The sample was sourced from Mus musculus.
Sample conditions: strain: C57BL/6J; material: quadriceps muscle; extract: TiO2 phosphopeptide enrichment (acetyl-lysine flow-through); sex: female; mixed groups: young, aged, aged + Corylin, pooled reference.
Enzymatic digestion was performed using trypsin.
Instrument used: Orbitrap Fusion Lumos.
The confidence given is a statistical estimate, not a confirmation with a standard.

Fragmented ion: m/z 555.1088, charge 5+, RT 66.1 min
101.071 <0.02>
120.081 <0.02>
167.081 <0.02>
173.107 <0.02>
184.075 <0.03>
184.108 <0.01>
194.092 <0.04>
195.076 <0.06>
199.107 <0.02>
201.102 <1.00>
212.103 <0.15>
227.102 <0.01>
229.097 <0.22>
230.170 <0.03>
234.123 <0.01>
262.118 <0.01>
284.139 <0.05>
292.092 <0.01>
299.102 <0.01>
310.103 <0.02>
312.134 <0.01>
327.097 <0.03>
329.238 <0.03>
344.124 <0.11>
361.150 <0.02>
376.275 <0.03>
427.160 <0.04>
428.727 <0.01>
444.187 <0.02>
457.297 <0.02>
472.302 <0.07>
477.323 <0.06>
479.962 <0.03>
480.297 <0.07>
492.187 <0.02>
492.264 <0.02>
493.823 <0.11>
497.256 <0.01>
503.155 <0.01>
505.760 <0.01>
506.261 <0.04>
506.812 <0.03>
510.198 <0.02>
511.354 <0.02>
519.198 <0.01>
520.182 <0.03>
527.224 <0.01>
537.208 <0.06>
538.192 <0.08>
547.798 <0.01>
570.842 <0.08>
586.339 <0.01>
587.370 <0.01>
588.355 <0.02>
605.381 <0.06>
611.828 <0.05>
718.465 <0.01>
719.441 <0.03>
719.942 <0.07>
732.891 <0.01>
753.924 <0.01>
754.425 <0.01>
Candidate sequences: {"[TMT6plex]-VQEK[TMT6plex]C[Trioxidation]QLEINFNTLQTK[TMT6plex]": "possible"}
Peak labels:
376.275	y_1
477.323	y_2
605.381	y_3
718.465	y_4
329.238	b_1
457.297	b_2
586.339	b_3
472.302	b_4(2+)
547.798	b_5(2+)
611.828	b_6(2+)
732.891	b_8(2+)
587.370	y_3-H2O
588.355	y_3-NH3
101.071	Q immonium
120.081	F immonium
230.170	cleaved tag